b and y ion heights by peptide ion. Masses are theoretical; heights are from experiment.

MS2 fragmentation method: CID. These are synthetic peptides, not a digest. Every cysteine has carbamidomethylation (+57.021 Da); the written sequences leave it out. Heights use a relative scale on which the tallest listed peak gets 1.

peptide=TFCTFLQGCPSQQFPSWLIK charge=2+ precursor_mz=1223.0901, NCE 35
373.281/0.04 (y3)
409.154/0.02 (b3)
510.202/0.02 (b4)
559.360/0.04 (y4)
617.335/0.02 (y10²⁺)
646.392/0.03 (y5)
657.270/0.04 (b5)
743.445/0.54 (y6)
745.877/0.02 (y12²⁺)
770.354/0.08 (b6)
774.387/0.02 (y13²⁺)
838.417/0.04 (y14²⁺)
890.513/0.29 (y7)
894.959/0.03 (y15²⁺)
898.413/0.11 (b7)
955.434/0.09 (b8)
968.493/0.03 (y16²⁺)
1018.572/0.18 (y8)
1099.032/0.17 (y18²⁺)
1115.465/0.32 (b9)
1146.631/0.07 (y9)
1172.566/0.04 (y19²⁺)
1233.663/0.03 (y10)
1299.550/0.04 (b11)
1330.715/1.00 (y11)
1427.608/0.08 (b12)
1490.746/0.18 (y12)
1547.767/0.74 (y13)
1555.667/0.14 (b13)
1675.826/0.19 (y14)
1702.735/0.35 (b14)
1788.910/0.08 (y15)
1799.788/0.02 (b15)
1886.820/0.03 (b16)
1935.979/0.01 (y16)

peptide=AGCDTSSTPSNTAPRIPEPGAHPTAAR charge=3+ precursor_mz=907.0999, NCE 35
404.123/0.02 (b4)
503.757/0.01 (y10²⁺)
505.171/0.03 (b5)
515.294/0.04 (y5)
552.283/0.02 (y11²⁺)
592.203/0.02 (b6)
652.353/0.02 (y6)
679.235/0.01 (b7)
735.402/0.33 (y14²⁺)
752.328/0.01 (b15²⁺)
770.921/0.10 (y15²⁺)
780.411/0.05 (y8)
808.870/0.05 (b16²⁺)
821.445/0.05 (y16²⁺)
877.464/0.10 (y9)
878.466/0.06 (y17²⁺)
921.918/0.02 (b18²⁺)
970.444/1.00 (b19²⁺)
998.955/0.02 (b20²⁺)
1021.032/0.23 (y20²⁺)
1034.474/0.01 (b21²⁺)
1064.548/0.28 (y21²⁺)
1103.003/0.02 (b22²⁺)
1103.559/0.14 (y11)
1108.064/0.29 (y22²⁺)
1158.588/0.18 (y23²⁺)
1179.458/0.01 (b12)
1216.643/0.14 (y12)
1250.495/0.02 (b13)

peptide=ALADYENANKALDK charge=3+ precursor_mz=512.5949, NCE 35
185.128/0.06 (b2)
583.296/0.03 (y10²⁺)
640.810/0.09 (y11²⁺)
676.328/1.00 (y12²⁺)
732.870/0.02 (y13²⁺)

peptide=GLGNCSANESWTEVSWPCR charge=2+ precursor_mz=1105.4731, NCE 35
432.202/0.79 (y3)
502.208/0.02 (b5)
618.282/0.33 (y4)
660.277/0.02 (b7)
705.314/1.00 (y5)
774.320/0.03 (b8)
775.838/0.02 (y12²⁺)
804.382/0.40 (y6)
811.357/0.02 (y13²⁺)
854.873/0.01 (y14²⁺)
903.362/0.07 (b9)
933.425/0.23 (y7)
934.888/0.09 (y15²⁺)
990.395/0.08 (b10)
991.910/0.03 (y16²⁺)
1020.420/0.08 (y17²⁺)
1034.472/0.40 (y8)
1076.962/0.10 (y18²⁺)
1176.474/0.06 (b11)
1220.552/0.19 (y9)
1277.521/0.04 (b12)
1307.584/0.33 (y10)
1406.564/0.08 (b13)
1436.626/0.15 (y11)
1505.633/0.25 (b14)
1550.669/0.19 (y12)
1592.665/0.11 (b15)
1621.706/0.09 (y13)
1708.738/0.11 (y14)
1778.744/0.36 (b16)
1868.769/0.03 (y15)

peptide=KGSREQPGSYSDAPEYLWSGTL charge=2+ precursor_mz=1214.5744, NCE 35
377.203/0.01 (y4)
429.257/0.01 (b4)
558.299/0.07 (b5)
563.282/0.06 (y5)
589.283/0.01 (b11²⁺)
676.366/0.02 (y6)
686.358/0.18 (b6)
783.411/0.02 (b7)
795.363/0.02 (b15²⁺)
839.430/0.04 (y7)
840.432/0.04 (b8)
876.895/0.03 (b16²⁺)
927.464/0.04 (b9)
933.437/0.15 (b17²⁺)
968.472/0.03 (y8)
1026.477/0.35 (b18²⁺)
1065.525/0.25 (y9)
1069.993/0.20 (b19²⁺)
1078.500/0.02 (y19²⁺)
1090.528/0.12 (b10)
1098.503/0.09 (b20²⁺)
1122.016/0.02 (y20²⁺)
1136.562/0.38 (y10)
1149.027/0.23 (b21²⁺)
1150.527/0.60 (y21²⁺)
1177.560/0.05 (b11)
1292.587/1.00 (b12)
1338.621/0.04 (y12)
1363.624/0.40 (b13)
1460.676/0.02 (b14)
1501.685/0.02 (y13)
1589.719/0.16 (b15)
1742.791/0.14 (y16)
1752.782/0.08 (b16)
1865.866/0.14 (b17)
1870.849/0.01 (y17)

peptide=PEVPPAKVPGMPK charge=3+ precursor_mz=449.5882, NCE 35
147.113/0.03 (y1)
227.103/0.29 (b2)
244.166/0.14 (y2)
265.144/0.14 (y5²⁺)
314.678/0.10 (y6²⁺)
326.171/0.19 (b3)
360.208/0.10 (b7²⁺)
375.206/0.07 (y3)
378.725/0.09 (y7²⁺)
409.742/0.36 (b8²⁺)
414.244/0.08 (y8²⁺)
423.224/0.08 (b4)
432.228/0.25 (y4)
458.269/0.02 (b9²⁺)
462.770/0.07 (y9²⁺)
486.779/0.03 (b10²⁺)
511.297/0.73 (y10²⁺)
520.277/0.03 (b5)
529.280/1.00 (y5)
552.299/0.14 (b11²⁺)
560.831/0.36 (y11²⁺)
591.314/0.30 (b6)
600.826/0.06 (b12²⁺)
625.352/0.21 (y12²⁺)
628.349/0.18 (y6)
719.409/0.15 (b7)
756.444/0.03 (y7)
818.477/0.02 (b8)
827.481/0.01 (y8)
924.534/0.03 (y9)

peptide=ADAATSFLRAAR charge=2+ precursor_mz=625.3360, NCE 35
258.108/0.01 (b3)
317.193/0.01 (y3)
496.785/0.01 (y9²⁺)
532.304/1.00 (y10²⁺)
586.378/0.04 (y5)
933.479/0.01 (b9)
1075.553/0.04 (b11)